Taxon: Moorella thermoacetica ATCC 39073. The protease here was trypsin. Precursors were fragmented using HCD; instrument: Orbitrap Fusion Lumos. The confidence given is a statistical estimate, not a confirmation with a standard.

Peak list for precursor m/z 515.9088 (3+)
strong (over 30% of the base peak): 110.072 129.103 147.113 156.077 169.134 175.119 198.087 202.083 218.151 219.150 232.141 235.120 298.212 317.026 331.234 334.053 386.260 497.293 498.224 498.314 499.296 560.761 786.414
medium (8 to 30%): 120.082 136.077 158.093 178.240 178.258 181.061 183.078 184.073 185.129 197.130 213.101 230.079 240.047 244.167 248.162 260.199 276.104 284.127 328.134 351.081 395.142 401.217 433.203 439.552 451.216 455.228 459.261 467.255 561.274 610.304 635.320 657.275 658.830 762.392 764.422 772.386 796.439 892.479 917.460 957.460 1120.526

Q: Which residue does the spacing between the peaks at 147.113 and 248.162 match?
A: Subtraction gives 101.049, which matches the residue mass of threonine (T) (101.048).

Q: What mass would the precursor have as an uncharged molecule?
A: 1544.705 Da, obtained as 3 × (m/z − 1.00728).

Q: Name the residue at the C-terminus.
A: It is lysine (K).

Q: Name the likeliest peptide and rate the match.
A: NDPVYNAHSYHTK
How sure: 99%
Not ruled out: none found

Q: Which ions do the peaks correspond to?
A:
110.07  Imm-H
129.10  y1-H2O
136.08  Imm-Y
147.11  y1
202.08  a2
230.08  b2
248.16  y2
439.55  y11+++
560.76  y9++
610.30  y10++
635.32  y5
658.83  y11++
772.39  y6
957.46  y8
1120.53  y9